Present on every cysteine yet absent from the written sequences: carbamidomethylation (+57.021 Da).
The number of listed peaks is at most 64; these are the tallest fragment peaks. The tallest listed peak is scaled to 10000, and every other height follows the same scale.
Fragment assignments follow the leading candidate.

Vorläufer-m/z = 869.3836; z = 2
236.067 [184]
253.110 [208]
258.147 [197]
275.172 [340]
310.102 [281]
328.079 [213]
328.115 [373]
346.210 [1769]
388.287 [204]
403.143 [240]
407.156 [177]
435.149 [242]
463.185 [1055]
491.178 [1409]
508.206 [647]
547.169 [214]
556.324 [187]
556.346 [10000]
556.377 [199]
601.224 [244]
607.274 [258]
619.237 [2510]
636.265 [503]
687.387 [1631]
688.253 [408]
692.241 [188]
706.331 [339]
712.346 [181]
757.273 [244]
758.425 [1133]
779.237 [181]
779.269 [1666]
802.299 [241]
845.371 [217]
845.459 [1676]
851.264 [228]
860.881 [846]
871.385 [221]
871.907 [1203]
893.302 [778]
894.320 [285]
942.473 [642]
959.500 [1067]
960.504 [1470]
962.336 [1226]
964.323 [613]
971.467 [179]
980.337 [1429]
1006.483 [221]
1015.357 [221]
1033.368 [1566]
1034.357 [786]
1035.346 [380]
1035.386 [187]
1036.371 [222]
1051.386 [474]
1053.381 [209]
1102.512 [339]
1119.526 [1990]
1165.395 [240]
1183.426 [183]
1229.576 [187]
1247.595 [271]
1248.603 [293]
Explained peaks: 275.172 (y2 +QK); 346.210 (y3 +A); 556.346 (y5 +PI); 687.387 (y6 +M); 758.425 (y7 +A); 845.459 (y8 +S); 959.500 (y9 +N); 1119.526 (y10 +C); 1247.595 (y11 +Q); 328.115 (b3 +[-17.0265]-QTD); 491.178 (b4 +Y); 619.237 (b5 +Q); 779.269 (b6 +C); 893.302 (b7 +N); 980.337 (b8 +S); 1051.386 (b9 +A); 258.147 (y2-NH3); 942.473 (y9-NH3); 1102.512 (y10-NH3); 1229.576 (y11-H2O); 310.102 (b3-H2O); 601.224 (b5-H2O); 962.336 (b8-H2O); 1033.368 (b9-H2O); 1034.357 (b9-NH3); 1165.395 (b10-NH3); 463.185 (a4); 403.143 (int QCN); 407.156 (int DYQ); 508.206 (int TDYQ); 1248.603 (y11 iso1)
Match: [-17.0265]-QTDYQCNSAMPIAQK (99%)
PTMs: cyclisation to pyroglutamate on the N-terminus
Formula: C72H112N20O26S2
Error: +1.6 ppm
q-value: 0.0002
Observed mass: 1736.753 Da

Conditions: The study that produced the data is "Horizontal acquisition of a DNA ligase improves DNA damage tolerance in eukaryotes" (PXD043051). The sample originates from Adineta vaga. Sample conditions: material: whole animal soluble protein extract. The enzyme used for digestion was trypsin. Analysis was carried out on timsTOF Pro.